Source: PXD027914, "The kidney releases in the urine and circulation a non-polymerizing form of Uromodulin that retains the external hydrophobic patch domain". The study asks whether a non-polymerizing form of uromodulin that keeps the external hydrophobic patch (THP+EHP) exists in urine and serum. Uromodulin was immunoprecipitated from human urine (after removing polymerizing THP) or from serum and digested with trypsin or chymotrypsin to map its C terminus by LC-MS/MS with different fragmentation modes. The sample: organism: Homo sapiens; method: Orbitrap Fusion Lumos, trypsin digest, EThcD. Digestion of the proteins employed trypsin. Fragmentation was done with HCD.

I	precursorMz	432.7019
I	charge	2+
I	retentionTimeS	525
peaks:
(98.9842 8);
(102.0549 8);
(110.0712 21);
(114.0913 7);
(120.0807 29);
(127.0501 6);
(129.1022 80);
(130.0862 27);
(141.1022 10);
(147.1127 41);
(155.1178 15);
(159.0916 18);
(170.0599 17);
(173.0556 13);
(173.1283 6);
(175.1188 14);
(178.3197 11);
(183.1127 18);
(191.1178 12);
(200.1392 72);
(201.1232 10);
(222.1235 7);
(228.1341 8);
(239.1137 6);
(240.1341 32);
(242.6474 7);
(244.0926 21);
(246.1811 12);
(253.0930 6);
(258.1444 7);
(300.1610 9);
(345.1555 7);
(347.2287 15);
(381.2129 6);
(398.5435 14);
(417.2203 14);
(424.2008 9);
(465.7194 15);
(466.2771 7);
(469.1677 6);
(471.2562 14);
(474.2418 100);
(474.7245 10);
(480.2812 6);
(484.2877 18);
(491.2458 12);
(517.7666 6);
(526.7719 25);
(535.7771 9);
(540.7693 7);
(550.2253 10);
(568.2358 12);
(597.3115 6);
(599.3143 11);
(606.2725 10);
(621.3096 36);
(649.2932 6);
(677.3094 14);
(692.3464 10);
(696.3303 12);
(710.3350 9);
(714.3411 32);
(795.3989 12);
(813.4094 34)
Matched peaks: 175.1188 = y1, 417.2203 = y4, 474.2418 = y5, 621.3096 = y6, 692.3464 = y7, 173.0556 = b2, 244.0926 = b3, 120.0807 = imm F
Top hit: GDAFGGGQR
Certainty: 99%
PTMs: none
Chemical formula: C35H53N13O13
Calculated mass: 863.3886 Da
Precursor error: +0.8 ppm
Matched intensity: 22%
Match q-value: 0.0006
Precursor neutral mass: 863.389 Da